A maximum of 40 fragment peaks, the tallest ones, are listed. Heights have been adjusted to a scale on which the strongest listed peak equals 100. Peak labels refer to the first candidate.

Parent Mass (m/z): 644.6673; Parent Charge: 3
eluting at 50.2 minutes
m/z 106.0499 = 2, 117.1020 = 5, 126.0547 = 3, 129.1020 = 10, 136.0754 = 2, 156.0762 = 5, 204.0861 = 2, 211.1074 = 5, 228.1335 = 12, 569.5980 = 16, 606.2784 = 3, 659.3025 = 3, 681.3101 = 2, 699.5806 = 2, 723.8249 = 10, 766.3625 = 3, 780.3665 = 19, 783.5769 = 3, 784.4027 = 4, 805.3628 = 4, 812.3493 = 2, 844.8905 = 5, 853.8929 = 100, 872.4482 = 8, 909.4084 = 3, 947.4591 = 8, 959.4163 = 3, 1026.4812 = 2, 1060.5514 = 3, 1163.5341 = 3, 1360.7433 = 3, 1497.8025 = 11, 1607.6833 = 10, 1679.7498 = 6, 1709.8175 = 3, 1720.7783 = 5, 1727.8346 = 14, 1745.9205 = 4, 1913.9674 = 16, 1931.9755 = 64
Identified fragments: {"136.08": "Y immonium", "156.08": "y1", "784.40": "b7", "872.45": "y8", "947.46": "b8", "1060.55": "b9", "1360.74": "y12", "1497.80": "y13", "1745.92": "y15", "1931.98": "parent"}
Best hit: GETFHVLYLTTDKGTIH
Assignment confidence: highly likely
Modifications: none
Molecular formula: C88H134N22O27
Calculated mass: 1930.9789 Da
Taxon: Bos taurus
Observed mass: 1930.980 Da
Stretches of unproven order: G1-E2, T3-F4, V6-L7, T10-I16

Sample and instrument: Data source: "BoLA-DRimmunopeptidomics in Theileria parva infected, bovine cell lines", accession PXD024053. Species of origin: Bos taurus. Proteolytic digestion was not part of the sample preparation.